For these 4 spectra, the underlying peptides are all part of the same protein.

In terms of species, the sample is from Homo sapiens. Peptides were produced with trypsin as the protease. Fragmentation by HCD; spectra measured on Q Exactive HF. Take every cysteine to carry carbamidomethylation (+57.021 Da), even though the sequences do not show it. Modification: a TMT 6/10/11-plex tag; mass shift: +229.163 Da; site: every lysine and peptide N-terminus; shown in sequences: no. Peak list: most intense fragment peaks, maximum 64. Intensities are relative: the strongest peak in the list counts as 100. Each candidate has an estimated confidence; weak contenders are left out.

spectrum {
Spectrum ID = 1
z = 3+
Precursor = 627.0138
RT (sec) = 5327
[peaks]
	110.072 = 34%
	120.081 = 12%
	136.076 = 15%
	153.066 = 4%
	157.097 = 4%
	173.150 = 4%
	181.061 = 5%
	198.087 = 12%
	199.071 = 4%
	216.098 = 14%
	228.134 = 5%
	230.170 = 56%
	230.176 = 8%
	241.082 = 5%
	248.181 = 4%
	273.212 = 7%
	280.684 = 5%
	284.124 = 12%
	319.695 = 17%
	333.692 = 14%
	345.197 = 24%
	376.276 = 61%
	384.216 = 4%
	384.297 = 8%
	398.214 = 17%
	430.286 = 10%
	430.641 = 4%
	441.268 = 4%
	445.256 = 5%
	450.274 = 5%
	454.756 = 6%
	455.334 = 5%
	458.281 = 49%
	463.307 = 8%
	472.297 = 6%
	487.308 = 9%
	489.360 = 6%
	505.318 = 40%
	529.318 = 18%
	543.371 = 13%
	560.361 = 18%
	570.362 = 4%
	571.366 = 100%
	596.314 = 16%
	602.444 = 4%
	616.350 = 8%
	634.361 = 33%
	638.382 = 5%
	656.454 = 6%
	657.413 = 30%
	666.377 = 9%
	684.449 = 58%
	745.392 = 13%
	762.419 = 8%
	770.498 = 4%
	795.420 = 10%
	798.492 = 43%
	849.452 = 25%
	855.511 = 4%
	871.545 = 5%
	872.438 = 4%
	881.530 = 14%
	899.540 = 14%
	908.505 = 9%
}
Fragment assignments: 198.087 (int NT-H2O); 216.098 (int NT); 228.134 (int LN); 230.170 (whole tag); 345.197 (b1); 376.276 (y1); 430.286 (a2); 458.281 (b2); 487.308 (y2-H2O); 505.318 (y2); 543.371 (a3); 571.366 (b3); 616.350 (y3-H2O); 634.361 (y3); 656.454 (a4); 684.449 (b4); 745.392 (y4-NH3); 762.419 (y4); 770.498 (a5); 798.492 (b5); 849.452 (y5); 871.545 (a6); 881.530 (b6-H2O); 899.540 (b6)
Candidate: DLLLNTMSQEEK (0.99)

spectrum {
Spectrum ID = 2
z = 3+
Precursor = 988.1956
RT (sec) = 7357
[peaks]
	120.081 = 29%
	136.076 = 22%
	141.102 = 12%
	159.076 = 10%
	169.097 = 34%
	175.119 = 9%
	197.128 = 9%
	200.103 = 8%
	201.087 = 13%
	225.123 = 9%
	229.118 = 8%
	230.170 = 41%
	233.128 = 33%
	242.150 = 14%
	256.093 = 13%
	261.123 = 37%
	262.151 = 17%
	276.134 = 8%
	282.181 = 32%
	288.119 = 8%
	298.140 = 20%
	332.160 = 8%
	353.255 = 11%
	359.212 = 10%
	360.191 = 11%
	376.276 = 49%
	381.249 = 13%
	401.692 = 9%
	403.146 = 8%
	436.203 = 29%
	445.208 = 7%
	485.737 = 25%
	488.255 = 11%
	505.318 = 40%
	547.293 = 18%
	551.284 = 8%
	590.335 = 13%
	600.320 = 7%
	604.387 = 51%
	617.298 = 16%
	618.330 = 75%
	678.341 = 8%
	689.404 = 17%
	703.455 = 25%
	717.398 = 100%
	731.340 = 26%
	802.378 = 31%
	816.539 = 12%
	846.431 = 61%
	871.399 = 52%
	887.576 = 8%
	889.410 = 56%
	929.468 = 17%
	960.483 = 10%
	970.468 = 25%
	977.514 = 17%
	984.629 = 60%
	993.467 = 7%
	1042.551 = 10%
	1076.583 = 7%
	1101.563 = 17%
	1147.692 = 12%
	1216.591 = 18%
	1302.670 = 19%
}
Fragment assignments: 136.076 (imm. Y); 230.170 (whole tag); 282.181 (int PAL); 288.119 (int SAE); 332.160 (int AYP); 359.212 (b1); 376.276 (y1); 381.249 (int PALV); 403.146 (int DSAE); 488.255 (b2); 505.318 (y2); 604.387 (y3); 617.298 (b3); 703.455 (y4); 731.340 (b4); 802.378 (b5); 816.539 (y5); 871.399 (b6-H2O); 887.576 (y6); 889.410 (b6); 970.468 (b7-H2O); 984.629 (y7); 1101.563 (b8); 1147.692 (y8); 1216.591 (b9)
Candidate: EEENASVIDSAELQAYPALVVEK (0.99)

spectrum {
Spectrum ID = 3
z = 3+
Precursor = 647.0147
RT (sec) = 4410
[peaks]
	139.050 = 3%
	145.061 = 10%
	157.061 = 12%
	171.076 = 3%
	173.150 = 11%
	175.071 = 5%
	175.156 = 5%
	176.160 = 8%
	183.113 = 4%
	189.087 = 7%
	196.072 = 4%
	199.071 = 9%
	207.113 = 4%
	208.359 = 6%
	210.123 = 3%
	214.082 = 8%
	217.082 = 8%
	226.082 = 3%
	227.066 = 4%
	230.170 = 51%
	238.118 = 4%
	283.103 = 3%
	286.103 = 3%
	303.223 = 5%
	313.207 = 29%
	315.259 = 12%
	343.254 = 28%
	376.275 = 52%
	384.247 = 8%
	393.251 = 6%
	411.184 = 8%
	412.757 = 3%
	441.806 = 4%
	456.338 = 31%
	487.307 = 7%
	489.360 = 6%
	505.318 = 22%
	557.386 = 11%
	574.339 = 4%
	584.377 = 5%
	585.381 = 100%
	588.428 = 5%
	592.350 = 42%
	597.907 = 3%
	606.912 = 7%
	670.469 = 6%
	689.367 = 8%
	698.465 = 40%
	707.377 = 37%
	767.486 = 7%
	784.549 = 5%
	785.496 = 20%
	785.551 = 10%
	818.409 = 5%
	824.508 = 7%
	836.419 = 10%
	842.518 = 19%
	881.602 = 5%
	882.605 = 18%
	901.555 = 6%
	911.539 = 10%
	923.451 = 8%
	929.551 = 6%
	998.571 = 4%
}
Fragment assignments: 145.061 (int SG); 157.061 (int SS-H2O); 175.071 (int SS); 189.087 (int SE-CO); 199.071 (int SE-H2O); 217.082 (int SE); 230.170 (whole tag); 315.259 (a1); 343.254 (b1); 376.275 (y1); 456.338 (b2); 487.307 (y2-H2O); 505.318 (y2); 557.386 (a3); 574.339 (y3-H2O); 585.381 (b3); 592.350 (y3); 670.469 (a4); 689.367 (y4-H2O); 698.465 (b4); 707.377 (y4); 767.486 (b5-H2O); 785.496 (b5); 818.409 (y5-H2O); 824.508 (b6-H2O); 836.419 (y5); 842.518 (b6); 901.555 (a7); 911.539 (b7-H2O); 923.451 (y6); 929.551 (b7); 998.571 (b8-H2O)
Candidate: ILELSGSSSEDSEK (0.99)

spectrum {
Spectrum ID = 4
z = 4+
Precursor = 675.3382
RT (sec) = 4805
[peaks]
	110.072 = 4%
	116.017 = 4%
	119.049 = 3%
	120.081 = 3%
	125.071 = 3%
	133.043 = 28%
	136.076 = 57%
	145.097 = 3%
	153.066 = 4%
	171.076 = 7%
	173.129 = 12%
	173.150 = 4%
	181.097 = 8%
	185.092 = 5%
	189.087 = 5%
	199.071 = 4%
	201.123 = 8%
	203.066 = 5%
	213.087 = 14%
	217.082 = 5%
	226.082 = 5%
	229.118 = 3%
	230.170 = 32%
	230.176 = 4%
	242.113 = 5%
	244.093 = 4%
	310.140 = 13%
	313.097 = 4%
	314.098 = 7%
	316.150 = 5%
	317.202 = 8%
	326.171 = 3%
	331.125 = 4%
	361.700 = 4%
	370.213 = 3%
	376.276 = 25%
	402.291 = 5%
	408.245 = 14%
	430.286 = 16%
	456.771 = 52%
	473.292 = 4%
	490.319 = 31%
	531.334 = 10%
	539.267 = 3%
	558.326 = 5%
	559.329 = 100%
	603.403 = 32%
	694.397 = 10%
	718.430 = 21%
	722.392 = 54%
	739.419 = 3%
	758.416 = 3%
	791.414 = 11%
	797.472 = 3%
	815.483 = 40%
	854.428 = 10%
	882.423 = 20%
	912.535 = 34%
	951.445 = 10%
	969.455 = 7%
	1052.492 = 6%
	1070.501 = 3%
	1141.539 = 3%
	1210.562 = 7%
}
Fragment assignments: 133.043 (imm. C(cam)); 136.076 (imm. Y); 171.076 (int ST-H2O); 173.129 (int SI-CO); 185.092 (int PD-CO); 189.087 (int ST); 199.071 (int SE-H2O); 201.123 (int SI); 203.066 (int DS); 213.087 (int PD); 217.082 (int SE); 226.082 (int EN-H2O); 229.118 (int ID); 230.170 (whole tag); 244.093 (int EN); 310.140 (int PPD); 316.150 (int SID); 317.202 (b1); 326.171 (int PDL); 331.125 (int SEN); 376.276 (y1); 402.291 (a2); 408.245 (y5^2); 430.286 (b2); 456.771 (y6^2); 473.292 (y2-NH3); 490.319 (y2); 531.334 (a3); 559.329 (b3); 603.403 (y3); 694.397 (a4); 718.430 (y4); 722.392 (b4); 797.472 (y5-H2O); 815.483 (y5); 854.428 (a5); 882.423 (b5); 912.535 (y6); 951.445 (b6-H2O); 969.455 (b6); 1052.492 (b7-H2O); 1070.501 (b7); 1141.539 (b8); 1210.562 (b9-H2O)
Candidate: SLEYCSTASIDSENPPDLNK (0.99)

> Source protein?
DNA-dependent protein kinase catalytic subunit (PRKDC, P78527).